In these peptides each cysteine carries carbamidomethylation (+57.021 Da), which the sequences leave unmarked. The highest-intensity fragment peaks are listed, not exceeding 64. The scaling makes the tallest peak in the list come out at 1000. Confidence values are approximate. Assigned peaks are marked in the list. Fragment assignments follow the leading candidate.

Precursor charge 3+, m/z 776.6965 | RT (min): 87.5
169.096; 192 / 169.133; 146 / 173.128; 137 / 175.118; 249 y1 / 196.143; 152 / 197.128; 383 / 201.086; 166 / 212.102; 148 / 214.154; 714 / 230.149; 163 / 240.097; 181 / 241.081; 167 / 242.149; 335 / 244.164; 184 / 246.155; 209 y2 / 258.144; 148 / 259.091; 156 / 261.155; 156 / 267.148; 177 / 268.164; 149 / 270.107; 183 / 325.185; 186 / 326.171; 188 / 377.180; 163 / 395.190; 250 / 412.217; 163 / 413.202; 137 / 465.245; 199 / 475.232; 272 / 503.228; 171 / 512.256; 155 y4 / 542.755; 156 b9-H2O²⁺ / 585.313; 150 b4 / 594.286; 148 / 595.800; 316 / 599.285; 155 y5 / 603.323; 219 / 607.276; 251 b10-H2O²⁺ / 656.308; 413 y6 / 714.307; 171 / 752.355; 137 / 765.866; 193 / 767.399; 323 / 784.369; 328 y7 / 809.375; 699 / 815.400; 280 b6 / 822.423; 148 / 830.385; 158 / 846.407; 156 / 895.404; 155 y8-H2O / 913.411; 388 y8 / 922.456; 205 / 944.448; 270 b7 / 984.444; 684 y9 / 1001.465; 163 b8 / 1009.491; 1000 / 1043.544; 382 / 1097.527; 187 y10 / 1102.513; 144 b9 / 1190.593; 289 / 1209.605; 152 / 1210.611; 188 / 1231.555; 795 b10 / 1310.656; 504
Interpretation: RWELTEEGTEIAEQGSHEAR - 0.99
Modifications: none
Calculated mass: 2327.0778 Da
Matched intensity: 32%
Bond coverage: 14 of 19
Source protein: Phenylalanine--tRNA ligase alpha subunit (FARSA, A0A671Y4H1)
Probable co-eluting peptide: QITSISIGSAEGFNK, charge 2, m/z 776.40; its peaks: 242.149 -> b2 | 261.155 -> y2 | 465.245 -> y4 | 594.286 -> y5 | 752.355 -> y7 | 809.375 -> y8 | 922.456 -> y9 | 1009.491 -> y10 | 1209.605 -> y12 | 1310.656 -> y13

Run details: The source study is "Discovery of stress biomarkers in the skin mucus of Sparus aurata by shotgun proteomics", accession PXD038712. This one is from Sparus aurata. Experimental condition: material: skin mucus; treatment: repeated net-handling. Protein cleavage by trypsin. Instrument of acquisition: Q Exactive.